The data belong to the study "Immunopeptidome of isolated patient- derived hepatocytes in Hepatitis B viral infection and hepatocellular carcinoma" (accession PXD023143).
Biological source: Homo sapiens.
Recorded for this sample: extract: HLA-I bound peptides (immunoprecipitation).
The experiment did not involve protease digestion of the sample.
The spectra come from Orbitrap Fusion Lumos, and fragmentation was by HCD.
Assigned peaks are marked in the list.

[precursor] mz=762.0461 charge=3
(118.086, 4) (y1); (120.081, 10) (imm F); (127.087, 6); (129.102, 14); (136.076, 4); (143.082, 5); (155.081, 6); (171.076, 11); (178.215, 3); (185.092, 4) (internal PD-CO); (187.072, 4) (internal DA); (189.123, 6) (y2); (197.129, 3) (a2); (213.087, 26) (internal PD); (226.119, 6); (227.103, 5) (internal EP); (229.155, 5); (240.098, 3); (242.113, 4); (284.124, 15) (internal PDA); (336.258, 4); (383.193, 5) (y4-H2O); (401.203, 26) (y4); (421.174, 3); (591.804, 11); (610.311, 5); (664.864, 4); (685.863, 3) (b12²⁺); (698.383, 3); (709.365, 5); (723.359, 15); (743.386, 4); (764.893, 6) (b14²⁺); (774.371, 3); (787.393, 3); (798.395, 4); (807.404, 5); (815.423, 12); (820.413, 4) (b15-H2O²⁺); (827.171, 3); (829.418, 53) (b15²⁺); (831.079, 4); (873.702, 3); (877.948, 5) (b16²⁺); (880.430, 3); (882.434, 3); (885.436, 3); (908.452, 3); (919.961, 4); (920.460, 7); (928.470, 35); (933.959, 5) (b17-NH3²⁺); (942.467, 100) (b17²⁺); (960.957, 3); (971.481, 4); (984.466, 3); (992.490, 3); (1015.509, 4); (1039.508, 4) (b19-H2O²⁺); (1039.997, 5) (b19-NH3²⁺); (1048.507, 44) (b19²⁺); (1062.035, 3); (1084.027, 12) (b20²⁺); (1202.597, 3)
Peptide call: (pyro)-QLVDSRSQGRFLGTEPEPDAV
Reliability: 0.90
Modifications: cyclisation to pyroglutamate on the N-terminus
Backbone bonds with an ion: 7 of 20
Source protein: Thiosulfate sulfurtransferase (TST, Q16762)
Residues: 178-198
Taxon: Homo sapiens
Precursor neutral mass: 2283.116 Da
Order taken from the database: Q1-L12, G13-T14, P18-D19